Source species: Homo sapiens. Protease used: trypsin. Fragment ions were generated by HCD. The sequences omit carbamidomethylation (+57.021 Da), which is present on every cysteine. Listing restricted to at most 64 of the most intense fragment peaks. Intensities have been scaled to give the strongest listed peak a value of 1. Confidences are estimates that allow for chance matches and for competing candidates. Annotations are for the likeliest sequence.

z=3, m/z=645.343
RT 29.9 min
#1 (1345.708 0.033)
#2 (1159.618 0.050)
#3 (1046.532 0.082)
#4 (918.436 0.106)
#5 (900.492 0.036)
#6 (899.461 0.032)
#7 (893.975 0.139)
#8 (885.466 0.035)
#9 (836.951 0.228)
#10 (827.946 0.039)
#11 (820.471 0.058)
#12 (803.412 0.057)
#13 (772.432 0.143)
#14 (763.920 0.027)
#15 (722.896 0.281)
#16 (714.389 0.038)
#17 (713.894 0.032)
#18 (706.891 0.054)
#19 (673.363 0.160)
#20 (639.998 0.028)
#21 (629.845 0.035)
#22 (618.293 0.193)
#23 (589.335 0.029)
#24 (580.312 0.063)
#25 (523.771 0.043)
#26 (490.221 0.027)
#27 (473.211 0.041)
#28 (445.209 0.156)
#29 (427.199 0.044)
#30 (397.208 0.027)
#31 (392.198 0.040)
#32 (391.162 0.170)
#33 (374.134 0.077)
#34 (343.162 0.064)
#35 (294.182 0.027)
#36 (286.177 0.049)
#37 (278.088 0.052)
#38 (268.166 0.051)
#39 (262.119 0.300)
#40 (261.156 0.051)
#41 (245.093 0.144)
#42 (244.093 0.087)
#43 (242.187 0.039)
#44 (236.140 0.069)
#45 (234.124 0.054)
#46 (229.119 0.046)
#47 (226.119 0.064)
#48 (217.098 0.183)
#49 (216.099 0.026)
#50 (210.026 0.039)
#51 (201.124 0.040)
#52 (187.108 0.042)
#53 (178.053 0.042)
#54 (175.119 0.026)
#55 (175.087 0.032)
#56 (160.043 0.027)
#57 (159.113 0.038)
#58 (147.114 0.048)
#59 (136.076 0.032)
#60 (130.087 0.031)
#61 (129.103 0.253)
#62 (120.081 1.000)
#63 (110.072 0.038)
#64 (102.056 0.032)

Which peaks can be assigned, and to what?
y1 +K (147.114); y2 +N (261.156); y3 +M (392.198); y5 +PE (618.293); y7 +GK (803.412); y8 +D (918.436); y9 +K (1046.532); y9++ (523.771); y10 +L (1159.618); y10++ (580.312); y11++ +V (629.845); y12 +S (1345.708); y12++ (673.363); y13++ +V (722.896); y14++ +V (772.432); y15++ +E (836.951); y16++ +N (893.975); b2 +FN (262.119); b3 +E (391.162); y1-H2O (129.103); y1-NH3 (130.087); y13-H2O++ (713.894); y13-NH3++ (714.389); y14-NH3++ (763.920); y15-H2O++ (827.946); b2-NH3 (245.093); b3-NH3 (374.134); a2 (234.124); internal VS-CO (159.113); internal VS (187.108); internal EV-CO (201.124); internal NE-CO (216.099); internal EV (229.119); internal LK (242.187); internal NE (244.093); internal VVS-H2O (268.166); internal VVS (286.177); internal NEV (343.162); imm E (102.056); imm F (120.081)

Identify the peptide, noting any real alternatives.
FNEVVSVLKDGKPEMNK
Probability: 99%